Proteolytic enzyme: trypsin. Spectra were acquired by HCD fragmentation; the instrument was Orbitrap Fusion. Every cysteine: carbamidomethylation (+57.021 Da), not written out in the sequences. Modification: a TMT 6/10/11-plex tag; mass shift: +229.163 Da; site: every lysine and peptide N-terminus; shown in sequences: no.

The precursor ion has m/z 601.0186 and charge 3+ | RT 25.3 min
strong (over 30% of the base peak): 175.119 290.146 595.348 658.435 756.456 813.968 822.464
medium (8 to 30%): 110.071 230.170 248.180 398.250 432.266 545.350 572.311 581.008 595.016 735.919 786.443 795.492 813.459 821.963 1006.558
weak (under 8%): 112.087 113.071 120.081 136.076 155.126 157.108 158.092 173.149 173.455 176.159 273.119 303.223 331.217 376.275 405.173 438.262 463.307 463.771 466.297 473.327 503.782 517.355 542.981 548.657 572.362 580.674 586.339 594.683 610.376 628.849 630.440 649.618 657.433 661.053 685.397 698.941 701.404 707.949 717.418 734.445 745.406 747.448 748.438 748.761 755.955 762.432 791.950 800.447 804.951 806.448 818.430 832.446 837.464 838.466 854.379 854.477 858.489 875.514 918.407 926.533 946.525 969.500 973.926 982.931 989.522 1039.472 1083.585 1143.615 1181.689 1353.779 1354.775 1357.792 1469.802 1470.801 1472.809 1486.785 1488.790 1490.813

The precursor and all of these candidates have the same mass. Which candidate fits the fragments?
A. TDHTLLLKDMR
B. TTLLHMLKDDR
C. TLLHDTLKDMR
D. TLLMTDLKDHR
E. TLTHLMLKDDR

Option: B; peptide: TTLLHMLKDDR.

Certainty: 0.99
Ion assignments: 175.119: y1, 290.146: y2, 405.173: y3, 762.432: y4, 875.514: y5, 438.262: y5++, 1006.558: y6, 503.782: y6++, 1143.615: y7, 572.311: y7++, 628.849: y8++, 685.397: y9++, 735.919: y10++, 331.217: b1, 432.266: b2, 545.350: b3, 658.435: b4, 795.492: b5, 398.250: b5++, 926.533: b6, 463.771: b6++, 698.941: b8++, 756.456: b9++, 813.968: b10++, 157.108: y1-H2O, 158.092: y1-NH3, 273.119: y2-NH3, 745.406: y4-NH3, 858.489: y5-NH3, 989.522: y6-NH3, 747.448: b9-H2O++, 303.223: a1, 517.355: a3, 630.440: a4, 595.016: p-H2O+++, 595.348: p-NH3+++, 701.404: int(LKDD), 717.418: int(MLKD), 110.071: Imm-H, 112.087: Imm-R-NH3, 230.170: tag ion